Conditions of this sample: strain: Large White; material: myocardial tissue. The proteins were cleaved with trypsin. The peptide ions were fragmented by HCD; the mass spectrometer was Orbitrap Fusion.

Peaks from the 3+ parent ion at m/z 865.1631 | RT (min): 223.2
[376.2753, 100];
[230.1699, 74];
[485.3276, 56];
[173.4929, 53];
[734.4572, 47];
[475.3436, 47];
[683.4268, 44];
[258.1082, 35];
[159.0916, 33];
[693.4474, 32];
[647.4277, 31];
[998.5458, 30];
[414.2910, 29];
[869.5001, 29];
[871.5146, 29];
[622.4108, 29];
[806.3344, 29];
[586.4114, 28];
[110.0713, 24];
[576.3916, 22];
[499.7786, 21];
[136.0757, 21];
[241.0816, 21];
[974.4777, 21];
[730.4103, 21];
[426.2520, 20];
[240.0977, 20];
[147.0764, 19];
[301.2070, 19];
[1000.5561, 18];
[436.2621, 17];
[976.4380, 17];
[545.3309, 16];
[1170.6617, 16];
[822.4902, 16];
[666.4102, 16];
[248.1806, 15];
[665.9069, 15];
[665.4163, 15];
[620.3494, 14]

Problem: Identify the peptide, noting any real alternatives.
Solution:
1. (+229.16)-ALAPTWEQLALGLEHSATVK(+229.16): confident, 99%

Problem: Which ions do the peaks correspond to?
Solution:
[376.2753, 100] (y1);
[230.1699, 74] (intact tag);
[485.3276, 56] (b3);
[173.4929, 53] (?);
[734.4572, 47] (y5);
[475.3436, 47] (y2);
[683.4268, 44] (b5);
[258.1082, 35] (EQ internal);
[159.0916, 33] (imm(W));
[693.4474, 32] (?);
[647.4277, 31] (y4);
[998.5458, 30] (b7);
[414.2910, 29] (b2);
[869.5001, 29] (b6);
[871.5146, 29] (y6);
[622.4108, 29] (?);
[806.3344, 29] (?);
[586.4114, 28] (?);
[110.0713, 24] (imm(H));
[576.3916, 22] (y3);
[499.7786, 21] (?);
[136.0757, 21] (?);
[241.0816, 21] (?);
[974.4777, 21] (?);
[730.4103, 21] (?);
[426.2520, 20] (?);
[240.0977, 20] (EQ-H2O internal);
[147.0764, 19] (?);
[301.2070, 19] (b1);
[1000.5561, 18] (y7);
[436.2621, 17] (y6++);
[976.4380, 17] (?);
[545.3309, 16] (?);
[1170.6617, 16] (y9);
[822.4902, 16] (?);
[666.4102, 16] (?);
[248.1806, 15] (?);
[665.9069, 15] (?);
[665.4163, 15] (b5-H2O);
[620.3494, 14] (?)

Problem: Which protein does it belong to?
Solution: Thioredoxin domain-containing protein 5 (A0A8D1RMH6), residues 240 to 259; the same sequence is also encoded elsewhere (other genes: 13).